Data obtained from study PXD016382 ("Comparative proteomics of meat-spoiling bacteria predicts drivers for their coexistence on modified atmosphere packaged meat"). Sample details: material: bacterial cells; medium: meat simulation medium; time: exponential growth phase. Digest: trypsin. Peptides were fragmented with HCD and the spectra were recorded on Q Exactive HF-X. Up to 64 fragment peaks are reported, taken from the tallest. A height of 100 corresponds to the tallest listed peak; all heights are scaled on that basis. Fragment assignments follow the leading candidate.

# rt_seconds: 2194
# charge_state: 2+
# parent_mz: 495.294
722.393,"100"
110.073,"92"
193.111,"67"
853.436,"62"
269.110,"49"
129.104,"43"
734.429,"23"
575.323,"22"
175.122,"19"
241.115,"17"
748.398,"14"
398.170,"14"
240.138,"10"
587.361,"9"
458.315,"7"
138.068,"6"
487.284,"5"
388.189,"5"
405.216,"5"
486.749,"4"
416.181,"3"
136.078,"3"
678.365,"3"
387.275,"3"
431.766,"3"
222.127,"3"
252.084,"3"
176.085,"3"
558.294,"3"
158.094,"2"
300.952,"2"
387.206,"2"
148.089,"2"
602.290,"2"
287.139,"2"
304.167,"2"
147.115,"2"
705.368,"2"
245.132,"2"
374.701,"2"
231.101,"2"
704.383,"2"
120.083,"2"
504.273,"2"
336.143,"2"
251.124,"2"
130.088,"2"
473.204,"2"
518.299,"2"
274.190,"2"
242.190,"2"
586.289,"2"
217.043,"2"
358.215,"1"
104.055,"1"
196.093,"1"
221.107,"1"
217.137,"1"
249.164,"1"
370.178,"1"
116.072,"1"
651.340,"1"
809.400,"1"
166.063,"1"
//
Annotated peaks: {"147.12": "y1 +K", "504.27": "y4 +LED", "651.34": "y5 +F", "748.40": "y6 +P", "374.70": "y6²⁺", "242.19": "b2 +IK", "129.10": "y1-H2O", "130.09": "y1-NH3", "120.08": "imm. F"}
Candidate peptides:
1. IKPFLEDK (confidence 90%)
Mods: none | Monoisotopic mass: 988.5593 Da | Explained intensity: 10% | Bond coverage: 4 of 7 | Protein match: Protein DltD (dltD, A0A291KH91) | Protein positions: 385-392
Another precursor seems to contribute: HMFGITER/2 at m/z 495.75, with y1 175.12, b2 269.11, y2 304.17, y3 405.22, b3 416.18, b4 473.20, y4 518.30, y5 575.32, b5 586.29, y6 722.39, y7 853.44